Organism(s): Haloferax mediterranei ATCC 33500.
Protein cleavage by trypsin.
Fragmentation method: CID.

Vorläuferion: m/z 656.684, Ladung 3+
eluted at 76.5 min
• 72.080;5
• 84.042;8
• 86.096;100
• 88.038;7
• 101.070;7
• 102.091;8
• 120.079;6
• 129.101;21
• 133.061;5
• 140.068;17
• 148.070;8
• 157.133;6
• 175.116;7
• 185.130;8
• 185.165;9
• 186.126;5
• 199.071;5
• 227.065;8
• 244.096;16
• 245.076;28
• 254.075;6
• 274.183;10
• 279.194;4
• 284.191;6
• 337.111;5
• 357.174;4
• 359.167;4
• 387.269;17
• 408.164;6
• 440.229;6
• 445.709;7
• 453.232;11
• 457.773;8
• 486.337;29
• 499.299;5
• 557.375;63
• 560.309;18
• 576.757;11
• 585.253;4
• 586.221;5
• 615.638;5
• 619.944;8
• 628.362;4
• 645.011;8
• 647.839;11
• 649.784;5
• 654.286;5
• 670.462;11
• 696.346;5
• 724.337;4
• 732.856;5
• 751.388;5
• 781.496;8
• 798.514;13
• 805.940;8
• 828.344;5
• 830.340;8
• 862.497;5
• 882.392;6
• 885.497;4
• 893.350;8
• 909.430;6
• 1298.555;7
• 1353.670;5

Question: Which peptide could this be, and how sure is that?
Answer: EDLIKDPDEDQLAVLVR
Confidence in the match: 0.99
Also possible: none in contention

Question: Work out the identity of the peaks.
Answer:
| m/z | ion |
|---|---|
| 72.080 | imm V |
| 86.096 | imm L/I |
| 88.038 | imm D |
| 101.070 | imm Q |
| 175.116 | y(1) |
| 227.065 | b(2)-H2O |
| 245.076 | b(2) |
| 274.183 | y(2) |
| 279.194 | y(5)(2+) |
| 357.174 | internal-DQL |
| 387.269 | y(3) |
| 453.232 | b(4)-H2O |
| 486.337 | y(4) |
| 557.375 | y(5) |
| 576.757 | b(10)-H2O(2+) |
| 649.784 | b(11)(2+) |
| 670.462 | y(6) |
| 696.346 | b(6)-H2O |
| 732.856 | b(13)-H2O(2+) |
| 781.496 | y(7)-NH3 |
| 798.514 | y(7) |
| 805.940 | y(14)(2+) |
| 862.497 | y(15)(2+) |
| 909.430 | b(8)-NH3 |
| 1298.555 | b(11) |

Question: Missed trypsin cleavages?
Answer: After K5; 1 in total.